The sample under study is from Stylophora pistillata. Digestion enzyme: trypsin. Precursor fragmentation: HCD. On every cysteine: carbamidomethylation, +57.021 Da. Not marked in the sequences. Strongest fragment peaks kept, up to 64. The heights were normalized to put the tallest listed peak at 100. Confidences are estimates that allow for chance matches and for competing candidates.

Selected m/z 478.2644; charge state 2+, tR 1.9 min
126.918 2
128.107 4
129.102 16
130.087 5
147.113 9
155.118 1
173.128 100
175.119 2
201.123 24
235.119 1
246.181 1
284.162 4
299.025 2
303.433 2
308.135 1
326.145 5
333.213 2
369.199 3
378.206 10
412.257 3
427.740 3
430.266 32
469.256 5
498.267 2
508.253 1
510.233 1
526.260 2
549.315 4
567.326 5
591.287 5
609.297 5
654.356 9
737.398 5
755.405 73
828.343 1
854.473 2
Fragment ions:
m/z 147.113: y1
m/z 246.181: y2
m/z 333.213: y3
m/z 430.266: y4
m/z 567.326: y5
m/z 654.356: y6
m/z 755.405: y7
m/z 378.206: y7²⁺
m/z 854.473: y8
m/z 427.740: y8²⁺
m/z 201.123: b2
m/z 526.260: b5
m/z 129.102: y1-H2O
m/z 130.087: y1-NH3
m/z 412.257: y4-H2O
m/z 549.315: y5-H2O
m/z 737.398: y7-H2O
m/z 369.199: y7-H2O²⁺
m/z 508.253: b5-H2O
m/z 173.128: a2
m/z 498.267: a5
m/z 469.256: p-H2O²⁺
m/z 235.119: internal HP
m/z 284.162: internal PSV
m/z 308.135: internal TSH-H2O
m/z 326.145: internal TSH
Best match: TVTSHPSVK
Certainty: very high, 99%
Mods: none | Formula: C41H70N12O14 | Calculated mass: 954.5134 Da | Precursor mass error: +0.8 ppm | Bond coverage: 8 of 8 | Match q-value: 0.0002 | Measured neutral mass: 954.514 Da | Stretches of unproven order: none